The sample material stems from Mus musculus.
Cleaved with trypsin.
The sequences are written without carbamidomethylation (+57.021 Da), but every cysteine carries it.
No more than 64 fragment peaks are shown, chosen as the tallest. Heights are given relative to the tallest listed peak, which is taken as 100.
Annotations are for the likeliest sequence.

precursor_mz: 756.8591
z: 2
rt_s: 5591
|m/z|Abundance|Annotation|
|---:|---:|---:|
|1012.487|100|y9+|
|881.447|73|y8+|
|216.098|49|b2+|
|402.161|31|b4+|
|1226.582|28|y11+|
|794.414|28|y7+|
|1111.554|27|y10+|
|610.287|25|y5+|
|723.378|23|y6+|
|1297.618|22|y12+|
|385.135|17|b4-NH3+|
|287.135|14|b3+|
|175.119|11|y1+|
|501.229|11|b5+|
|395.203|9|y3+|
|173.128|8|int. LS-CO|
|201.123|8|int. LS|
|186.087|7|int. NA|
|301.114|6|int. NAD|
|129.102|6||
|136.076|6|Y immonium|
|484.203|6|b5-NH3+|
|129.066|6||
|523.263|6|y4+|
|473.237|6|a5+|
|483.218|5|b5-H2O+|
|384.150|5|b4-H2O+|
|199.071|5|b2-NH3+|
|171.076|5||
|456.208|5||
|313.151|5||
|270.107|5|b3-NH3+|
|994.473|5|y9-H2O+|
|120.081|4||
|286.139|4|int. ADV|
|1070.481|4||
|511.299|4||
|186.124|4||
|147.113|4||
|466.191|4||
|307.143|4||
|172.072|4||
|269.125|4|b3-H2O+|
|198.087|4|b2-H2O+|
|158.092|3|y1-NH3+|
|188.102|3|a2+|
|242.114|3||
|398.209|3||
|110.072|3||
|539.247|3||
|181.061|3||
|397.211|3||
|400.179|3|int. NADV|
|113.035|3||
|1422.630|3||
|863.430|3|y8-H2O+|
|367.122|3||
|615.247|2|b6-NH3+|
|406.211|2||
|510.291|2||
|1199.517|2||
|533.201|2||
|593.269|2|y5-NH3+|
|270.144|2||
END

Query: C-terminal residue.
Arginine, symbol R.

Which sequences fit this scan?
TNADVMSALSQGYR (confident)

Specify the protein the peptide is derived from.
Tyrosine-protein kinase Lyn (Lyn, P25911), residues 448 to 461.

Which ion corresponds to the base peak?
At m/z 1012.487 the ion is y9+, which denotes the last 9 residues (MSALSQGYR), charge 1+.

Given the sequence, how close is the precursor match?
The calculated m/z comes out at 756.8592, for an error of -0.1 ppm.